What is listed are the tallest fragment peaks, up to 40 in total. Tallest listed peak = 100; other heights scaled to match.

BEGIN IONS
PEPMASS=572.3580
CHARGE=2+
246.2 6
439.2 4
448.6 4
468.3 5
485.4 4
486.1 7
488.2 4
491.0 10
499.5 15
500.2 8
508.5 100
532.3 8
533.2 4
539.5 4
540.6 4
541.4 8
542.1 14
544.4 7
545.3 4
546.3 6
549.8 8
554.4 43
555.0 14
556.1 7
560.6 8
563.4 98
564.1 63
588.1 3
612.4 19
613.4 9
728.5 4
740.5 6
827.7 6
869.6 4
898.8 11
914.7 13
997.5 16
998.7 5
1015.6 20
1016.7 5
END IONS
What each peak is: y2 at 246.2 | b10++ or y10-H2O++ at 499.5 | y10++ at 508.5 | b5 at 532.3 | parent-H2O++ at 563.4 | y6 at 612.4 | y6 isotope at 613.4 | b7 at 728.5 | y7 at 740.5 | y8 at 827.7 | b9 at 898.8 | y9 at 914.7 | b10 at 997.5 | y10 at 1015.6 | y10 isotope at 1016.7
Interpretation: KTSSKPVGIVK
Certainty: 99%
Formula: C51H94N14O15 | Monoisotopic mass: 1142.7023 Da | Error: -0.8 ppm | Share of listed intensity explained: 57% | Cleavages seen: 8 of 10 | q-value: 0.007 | Order taken from the database: P6-V7, G8-I9

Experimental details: Organisms in this study: Bathymodiolus thermophilus and Bathymodiolus azoricus. Recorded for this sample: material: gill tissue. The peptides come from proteins digested with trypsin. Fragment tolerance: 0.5 m/z.